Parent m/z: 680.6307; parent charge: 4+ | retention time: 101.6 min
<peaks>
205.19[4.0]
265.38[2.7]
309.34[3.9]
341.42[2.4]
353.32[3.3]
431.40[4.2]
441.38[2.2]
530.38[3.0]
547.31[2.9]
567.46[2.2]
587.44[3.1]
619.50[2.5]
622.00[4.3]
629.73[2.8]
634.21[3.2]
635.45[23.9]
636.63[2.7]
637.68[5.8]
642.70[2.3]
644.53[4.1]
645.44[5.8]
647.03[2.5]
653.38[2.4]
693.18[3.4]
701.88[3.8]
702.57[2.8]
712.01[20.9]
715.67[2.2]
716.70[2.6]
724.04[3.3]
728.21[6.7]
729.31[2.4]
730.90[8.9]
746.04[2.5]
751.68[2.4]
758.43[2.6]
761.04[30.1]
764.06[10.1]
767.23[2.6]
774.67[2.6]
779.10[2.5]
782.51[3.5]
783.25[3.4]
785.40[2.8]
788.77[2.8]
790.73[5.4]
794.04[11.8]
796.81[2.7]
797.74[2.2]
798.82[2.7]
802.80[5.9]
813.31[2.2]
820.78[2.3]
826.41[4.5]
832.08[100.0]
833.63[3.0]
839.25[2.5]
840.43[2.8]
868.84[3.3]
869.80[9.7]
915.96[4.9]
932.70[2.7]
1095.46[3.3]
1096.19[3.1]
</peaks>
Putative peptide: ILNVFGVIKGFEEPDRYVIVGAQR
Probability: 0.99
Modified residues: none | Calculated mass: 2718.4857 Da | Error: +2.9 ppm | Intensity explained: 50% | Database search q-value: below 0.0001 | Source protein: Transferrin receptor protein 1 (TFRC, A0AAA9U1C1) | Protein positions: 432-455 | Taxon: Bos taurus | Precursor neutral mass: 2718.494 Da | Stretches of unproven order: G6-I8, K9-E12, P14-I19, V20-R24
Peak assignments: y22+++ (832.08); y20+++ (761.04); y19+++ (712.01); y21+++ (794.04); y23+++ (869.80); b19+++ (730.90); y12++ (701.88); b13++ (724.04); b5 (587.44); y5 (530.38); y16++ (932.70)

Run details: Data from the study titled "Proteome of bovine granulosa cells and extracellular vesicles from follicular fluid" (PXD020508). Organism: Bos taurus. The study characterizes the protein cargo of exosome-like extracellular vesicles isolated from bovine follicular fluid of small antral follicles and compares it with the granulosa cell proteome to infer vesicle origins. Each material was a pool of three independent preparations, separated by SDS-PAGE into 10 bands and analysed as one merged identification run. The peptides come from proteins digested with trypsin. Note that the instrument was LTQ Orbitrap Velos. Expect fragment mass errors of up to 0.5 m/z.